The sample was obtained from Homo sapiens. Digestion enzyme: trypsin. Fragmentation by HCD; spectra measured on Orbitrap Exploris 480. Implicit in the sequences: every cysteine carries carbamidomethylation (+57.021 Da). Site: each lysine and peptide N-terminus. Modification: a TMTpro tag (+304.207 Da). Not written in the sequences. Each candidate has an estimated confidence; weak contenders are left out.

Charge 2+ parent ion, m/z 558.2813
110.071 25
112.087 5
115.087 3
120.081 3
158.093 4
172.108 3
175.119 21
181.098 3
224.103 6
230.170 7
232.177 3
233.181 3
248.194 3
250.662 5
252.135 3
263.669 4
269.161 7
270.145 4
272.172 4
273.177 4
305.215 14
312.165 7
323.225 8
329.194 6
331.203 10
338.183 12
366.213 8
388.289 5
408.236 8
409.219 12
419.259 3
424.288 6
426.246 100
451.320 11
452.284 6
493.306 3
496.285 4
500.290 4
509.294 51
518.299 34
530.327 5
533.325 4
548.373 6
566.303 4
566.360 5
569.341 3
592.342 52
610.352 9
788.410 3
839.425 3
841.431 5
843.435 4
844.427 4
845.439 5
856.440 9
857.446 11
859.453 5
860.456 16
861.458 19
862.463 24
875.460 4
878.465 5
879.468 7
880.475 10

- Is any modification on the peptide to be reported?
  Yes, the peptide has phosphorylation on T3.

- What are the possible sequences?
  - FGT[Phospho]PPGR - 95%

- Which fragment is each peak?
  112.087 = immonium R-NH3 | 120.081 = immonium F | 158.093 = y1-NH3 | 175.119 = y1 | 252.135 = internal PPG | 305.215 = whole tag | 312.165 = y3-NH3 | 329.194 = y3 | 408.236 = y4-H2O | 409.219 = y4-NH3 | 424.288 = a1 | 426.246 = y4 | 452.284 = b1 | 509.294 = precursor-H3PO4++ | 566.303 = y6-H3PO4 | 592.342 = b3-H3PO4

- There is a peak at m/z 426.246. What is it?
  What appears at m/z 426.246 is y4, namely the last 4 residues (PPGR), charge 1+.